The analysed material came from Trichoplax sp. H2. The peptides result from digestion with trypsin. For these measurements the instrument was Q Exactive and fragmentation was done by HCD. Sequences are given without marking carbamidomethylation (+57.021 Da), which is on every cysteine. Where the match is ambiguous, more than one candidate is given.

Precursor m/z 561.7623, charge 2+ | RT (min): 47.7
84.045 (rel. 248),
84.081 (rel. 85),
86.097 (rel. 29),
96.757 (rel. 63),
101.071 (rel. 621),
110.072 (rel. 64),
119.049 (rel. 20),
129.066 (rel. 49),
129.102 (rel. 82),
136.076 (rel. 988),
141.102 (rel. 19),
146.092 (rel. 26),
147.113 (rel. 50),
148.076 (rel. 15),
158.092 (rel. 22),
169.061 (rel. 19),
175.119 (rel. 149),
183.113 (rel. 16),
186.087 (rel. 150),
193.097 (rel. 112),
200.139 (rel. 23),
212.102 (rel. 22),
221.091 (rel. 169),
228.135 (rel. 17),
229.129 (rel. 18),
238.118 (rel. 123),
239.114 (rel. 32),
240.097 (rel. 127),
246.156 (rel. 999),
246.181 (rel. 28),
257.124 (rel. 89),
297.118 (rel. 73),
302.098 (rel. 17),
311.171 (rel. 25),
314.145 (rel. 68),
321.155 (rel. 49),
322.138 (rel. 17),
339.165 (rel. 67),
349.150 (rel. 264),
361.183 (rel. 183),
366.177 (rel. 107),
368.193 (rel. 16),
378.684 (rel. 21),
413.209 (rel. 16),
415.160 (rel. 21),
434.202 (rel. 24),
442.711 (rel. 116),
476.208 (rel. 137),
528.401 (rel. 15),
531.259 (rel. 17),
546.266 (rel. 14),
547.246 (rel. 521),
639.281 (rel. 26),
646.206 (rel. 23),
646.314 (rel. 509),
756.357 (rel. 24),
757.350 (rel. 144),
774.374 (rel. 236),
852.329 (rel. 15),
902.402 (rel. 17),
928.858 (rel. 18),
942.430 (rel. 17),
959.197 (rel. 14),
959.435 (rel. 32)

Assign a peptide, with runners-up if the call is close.
YGQQVADDAR
P(correct): 0.99

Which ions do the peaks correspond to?
84.045 imm(Q-NH3)
101.071 imm(Q)
136.076 imm(Y)
158.092 y1-NH3
175.119 y1
186.087 internal GQ
193.097 a2
200.139 internal QV-CO
221.091 b2
228.135 internal QV
229.129 y2-NH3
246.156 y2
257.124 internal QQ
302.098 internal ADD
314.145 internal GQQ
321.155 a3
349.150 b3
361.183 y3
378.684 y7-H2O^2+
442.711 y8-H2O^2+
476.208 y4
547.246 y5
646.314 y6
756.357 y7-H2O
757.350 y7-NH3
774.374 y7
942.430 y9-NH3

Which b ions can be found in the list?
b2 and b3.

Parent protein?
DSBA-like thioredoxin domain-containing protein (TRIADDRAFT_61605, B3SBG0, Trichoplax adhaerens), residues 69 to 78.

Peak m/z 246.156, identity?
The signal at m/z 246.156 corresponds to y2, namely the last 2 residues (AR), charge 1+.

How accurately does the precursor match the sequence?
Against the calculated m/z of 561.7624, the error is -0.1 ppm.